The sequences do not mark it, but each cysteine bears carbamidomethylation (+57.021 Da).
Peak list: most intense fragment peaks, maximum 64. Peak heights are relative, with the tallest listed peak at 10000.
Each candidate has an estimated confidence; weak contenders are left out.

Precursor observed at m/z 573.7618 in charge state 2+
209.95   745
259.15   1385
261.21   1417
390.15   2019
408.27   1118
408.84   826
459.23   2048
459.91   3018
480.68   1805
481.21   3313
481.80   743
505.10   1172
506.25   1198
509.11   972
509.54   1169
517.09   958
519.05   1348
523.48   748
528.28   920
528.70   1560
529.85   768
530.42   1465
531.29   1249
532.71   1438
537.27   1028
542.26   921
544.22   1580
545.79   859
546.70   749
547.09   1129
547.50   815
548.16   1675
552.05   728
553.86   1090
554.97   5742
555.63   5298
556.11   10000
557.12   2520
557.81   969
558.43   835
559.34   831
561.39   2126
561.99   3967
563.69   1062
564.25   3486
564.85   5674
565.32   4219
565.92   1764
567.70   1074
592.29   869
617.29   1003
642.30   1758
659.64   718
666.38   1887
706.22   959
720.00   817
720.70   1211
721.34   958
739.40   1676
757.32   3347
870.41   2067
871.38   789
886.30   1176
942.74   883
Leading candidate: (ac)-SM(ox)LDSFFNK - 99%
Modifications: acetylation on the N-terminus and oxidation on M2 | Precursor error: +2.4 ppm | Intensity explained: 22% | Bond coverage: 6 of 8 | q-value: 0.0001
Matched peaks:
ion	m/z
b(2)-H2O	259.15
y(2)	261.21
b(3)	390.15
y(3)	408.27
b(4)	505.10
precursor-H2O++	564.85
b(5)	592.29
y(5)	642.30
b(6)-H2O	721.34
b(6) or y(6)-H2O	739.40
y(6)	757.32
y(7)	870.41
y(7) iso1	871.38
b(7)	886.30

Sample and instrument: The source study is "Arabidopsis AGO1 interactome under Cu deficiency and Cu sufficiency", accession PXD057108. This sample is of Arabidopsis thaliana origin. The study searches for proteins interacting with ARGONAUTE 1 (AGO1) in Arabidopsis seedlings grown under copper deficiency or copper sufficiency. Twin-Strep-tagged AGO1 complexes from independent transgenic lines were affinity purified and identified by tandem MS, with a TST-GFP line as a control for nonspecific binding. Recorded for this sample: strain: Col-0; material: seedlings; time: 12 days growth; extract: Strep-Tactin affinity purification of TST-AGO1 complexes. Enzyme: trypsin. Instrument = Orbitrap Fusion; fragmentation = CID. Expect fragment mass errors of up to 0.5 m/z.